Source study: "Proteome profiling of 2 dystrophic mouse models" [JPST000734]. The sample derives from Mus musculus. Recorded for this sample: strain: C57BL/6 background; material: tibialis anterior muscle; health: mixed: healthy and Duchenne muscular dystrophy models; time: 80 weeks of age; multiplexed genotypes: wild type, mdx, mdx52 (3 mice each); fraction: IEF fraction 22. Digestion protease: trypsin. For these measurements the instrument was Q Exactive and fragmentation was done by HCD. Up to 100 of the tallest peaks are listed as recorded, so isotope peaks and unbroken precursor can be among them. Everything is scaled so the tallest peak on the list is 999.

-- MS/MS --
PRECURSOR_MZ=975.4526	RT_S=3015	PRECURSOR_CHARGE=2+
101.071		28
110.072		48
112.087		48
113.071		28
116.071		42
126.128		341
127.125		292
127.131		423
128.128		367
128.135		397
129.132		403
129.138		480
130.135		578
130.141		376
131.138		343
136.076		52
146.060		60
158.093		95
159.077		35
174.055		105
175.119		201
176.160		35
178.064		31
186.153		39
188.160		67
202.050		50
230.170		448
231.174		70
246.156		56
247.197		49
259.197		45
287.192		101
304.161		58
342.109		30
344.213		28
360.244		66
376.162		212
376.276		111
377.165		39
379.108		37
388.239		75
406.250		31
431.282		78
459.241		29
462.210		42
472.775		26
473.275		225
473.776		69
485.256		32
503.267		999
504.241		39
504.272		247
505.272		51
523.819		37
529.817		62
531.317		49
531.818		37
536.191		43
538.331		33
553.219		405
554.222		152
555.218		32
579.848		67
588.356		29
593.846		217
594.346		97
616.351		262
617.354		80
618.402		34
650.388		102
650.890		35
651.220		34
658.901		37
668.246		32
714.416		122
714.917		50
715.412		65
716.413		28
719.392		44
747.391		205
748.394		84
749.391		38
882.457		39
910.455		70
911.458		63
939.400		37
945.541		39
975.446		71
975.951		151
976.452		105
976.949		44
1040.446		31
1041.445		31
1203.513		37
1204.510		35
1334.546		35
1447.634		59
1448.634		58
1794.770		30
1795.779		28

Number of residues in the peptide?
A total of 14 residues.

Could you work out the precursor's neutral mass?
1948.891 Da, the result of (m/z minus 1.00728) times 2.

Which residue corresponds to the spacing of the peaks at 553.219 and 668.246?
Gap of 115.027 observed, consistent with residue mass 115.027 for aspartate (D).

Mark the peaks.
175.119,y1
553.219,y3
668.246,y4
939.400,y7
1040.446,y8
1203.513,y9
1334.546,y10
1447.634,y11
287.192,b1
388.239,b2
503.267,b3
616.351,b4
747.391,b5
910.455,b6
158.093,y1-NH3
376.162,y2-NH3
536.191,y3-NH3
651.220,y4-NH3
485.256,b3-H2O
259.197,a1
360.244,a2
588.356,a4
719.392,a5
882.457,a6
975.446,prec 2+
159.077,internal-TG
379.108,internal-C(+57.02)W(+31.99)
112.087,Imm-R-NH3
136.076,Imm-Y
230.170,intact tag
126.128,reporter
127.125,reporter
127.131,reporter
128.128,reporter
128.135,reporter
129.132,reporter
129.138,reporter
130.135,reporter
130.141,reporter
131.138,reporter
231.174,intact tag M+1
377.165,y2-NH3 M+1
504.272,b3 M+1
505.272,b3 M+2
554.222,y3 M+1
617.354,b4 M+1
748.394,b5 M+1
911.458,b6 M+1
975.951,prec 2+ M+1
976.452,prec 2+ M+2
976.949,prec 2+ M+3
1041.445,y8 M+1
1204.510,y9 M+1
1448.634,y11 M+1

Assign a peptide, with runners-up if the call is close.
(+229.16)-GTDIMYTGTLDC(+57.02)W(+31.99)R
Chance of being right: 90%
Alternative assignments: none found